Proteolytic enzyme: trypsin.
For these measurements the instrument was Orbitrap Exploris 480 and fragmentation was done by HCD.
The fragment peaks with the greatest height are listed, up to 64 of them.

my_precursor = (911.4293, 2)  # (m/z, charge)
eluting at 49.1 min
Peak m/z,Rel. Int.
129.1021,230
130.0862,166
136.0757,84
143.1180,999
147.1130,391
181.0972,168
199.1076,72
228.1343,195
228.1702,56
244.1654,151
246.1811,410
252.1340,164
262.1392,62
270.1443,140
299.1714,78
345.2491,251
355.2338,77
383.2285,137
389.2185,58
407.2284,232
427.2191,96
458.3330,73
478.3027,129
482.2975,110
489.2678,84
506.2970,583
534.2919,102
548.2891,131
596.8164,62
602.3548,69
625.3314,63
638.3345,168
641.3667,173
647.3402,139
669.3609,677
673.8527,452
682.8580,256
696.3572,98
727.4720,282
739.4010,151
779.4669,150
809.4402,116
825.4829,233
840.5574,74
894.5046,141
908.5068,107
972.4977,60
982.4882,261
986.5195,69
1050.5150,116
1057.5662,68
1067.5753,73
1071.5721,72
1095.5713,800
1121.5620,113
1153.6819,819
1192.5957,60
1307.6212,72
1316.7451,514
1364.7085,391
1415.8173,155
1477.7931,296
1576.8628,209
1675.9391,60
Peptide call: LNASEDAASM(ox)DVLNLDK
Confidence: 0.90
Elemental formula: C74H124N20O31S | Precursor error: -1.2 ppm | Explained intensity: 13% | Cleavages seen: 10 of 16 | Observed mass: 1820.844 Da | Stretches of unproven order: L1-N2, S4-E5, S9-V12, N14-L15
Annotation:
y1-H2O: 129.1021
y1-NH3: 130.0862
y1: 147.1130
b2: 228.1343
y2: 262.1392
b3: 299.1714
y4: 489.2678
y5: 602.3548
y9-CH4SO: 986.5195
y9: 1050.5150
y10: 1121.5620
y11: 1192.5957
y12: 1307.6212